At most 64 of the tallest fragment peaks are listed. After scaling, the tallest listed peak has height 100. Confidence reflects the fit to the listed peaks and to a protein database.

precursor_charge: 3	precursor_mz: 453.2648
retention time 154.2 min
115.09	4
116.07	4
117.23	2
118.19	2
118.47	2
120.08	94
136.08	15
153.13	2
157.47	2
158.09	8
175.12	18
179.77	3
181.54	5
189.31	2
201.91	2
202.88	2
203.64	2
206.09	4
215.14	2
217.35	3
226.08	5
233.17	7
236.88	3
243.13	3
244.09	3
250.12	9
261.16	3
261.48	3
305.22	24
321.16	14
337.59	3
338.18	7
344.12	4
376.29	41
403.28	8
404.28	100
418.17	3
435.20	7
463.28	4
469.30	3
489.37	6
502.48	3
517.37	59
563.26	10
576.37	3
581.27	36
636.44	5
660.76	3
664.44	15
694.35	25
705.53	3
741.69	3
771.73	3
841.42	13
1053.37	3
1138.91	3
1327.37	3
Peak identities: 175.12 y1 | 338.18 y2 | 581.27 y4 | 694.35 y5 | 841.42 y6 | 404.28 b1 | 517.37 b2 | 664.44 b3 | 158.09 y1-NH3 | 321.16 y2-NH3 | 435.20 y3-NH3 | 563.26 y4-H2O | 376.29 a1 | 489.37 a2 | 636.44 a3 | 215.14 LE-CO internal | 226.08 EN-H2O internal | 233.17 IF-CO internal | 243.13 LE internal | 244.09 EN internal | 261.16 IF internal | 120.08 F immonium | 136.08 Y immonium | 305.22 whole tag
Match: (+304.21)-VIFLENYR, probability 0.99
PTMs: a TMTpro tag on the N-terminus | Formula: C58[13C]7H101N13[15N]2O16 | Share of listed intensity explained: 83% | Bonds covered: 6 of 7 | Measured neutral mass: 1356.773 Da | Residues whose order the peaks leave open: E5-N6

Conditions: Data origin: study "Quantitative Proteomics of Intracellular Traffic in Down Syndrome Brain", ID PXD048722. Species of origin: Mus musculus. Sample conditions: strain: Ts65Dn x B6C3F1 offspring; material: cerebral cortex synaptic fraction; extract: Triton-insoluble synaptic fraction. The digesting enzyme was trypsin. Run on Orbitrap Fusion.